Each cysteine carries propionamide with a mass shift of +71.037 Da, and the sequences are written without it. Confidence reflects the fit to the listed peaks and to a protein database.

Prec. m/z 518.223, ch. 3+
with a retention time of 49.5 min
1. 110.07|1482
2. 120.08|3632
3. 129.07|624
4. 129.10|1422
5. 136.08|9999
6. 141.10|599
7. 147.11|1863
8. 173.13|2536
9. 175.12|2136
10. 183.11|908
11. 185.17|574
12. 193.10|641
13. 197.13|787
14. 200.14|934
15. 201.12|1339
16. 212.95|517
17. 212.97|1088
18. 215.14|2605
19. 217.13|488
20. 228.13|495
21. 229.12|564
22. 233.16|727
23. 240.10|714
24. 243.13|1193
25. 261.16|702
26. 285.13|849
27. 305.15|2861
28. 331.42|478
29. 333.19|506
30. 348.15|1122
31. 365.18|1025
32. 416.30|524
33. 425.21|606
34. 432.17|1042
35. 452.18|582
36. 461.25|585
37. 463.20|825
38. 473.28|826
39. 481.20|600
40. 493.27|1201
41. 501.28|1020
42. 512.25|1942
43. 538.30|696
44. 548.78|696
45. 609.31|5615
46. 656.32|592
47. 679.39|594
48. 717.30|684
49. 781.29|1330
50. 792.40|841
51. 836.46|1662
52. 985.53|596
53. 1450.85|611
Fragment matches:
y1 +K: 147.11
y2 +W[Dioxidation]: 365.18
y3 +F: 512.25
y4 +P: 609.31
y4++: 305.15
b2 +FH: 285.13
b3 +M[Oxidation]: 432.17
b6 +YEG: 781.29
y1-H2O: 129.10
y2-NH3: 348.15
b6-CH4SO: 717.30
internal-PFW[Dioxidation]: 463.20
Imm-H: 110.07
Imm-F: 120.08
Imm-Y: 136.08
Sequences that fit:
1) FHM[Oxidation]YEGYPFW[Dioxidation]K, good, 90%
Modified residues: oxidation on M3 and dioxidation on W10; Matched intensity: 52%; Backbone bonds with an ion: 7 of 10; Order taken from the database: F1-H2, Y4-G6

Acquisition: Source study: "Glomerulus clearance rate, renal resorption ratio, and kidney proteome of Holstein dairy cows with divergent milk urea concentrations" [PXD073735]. The sample derives from Bos taurus. The sample: strain: German Holstein; material: kidney cortex and medulla; medium: total mixed ration, 15% crude protein. Protein cleavage by trypsin. Spectra from Q Exactive HF.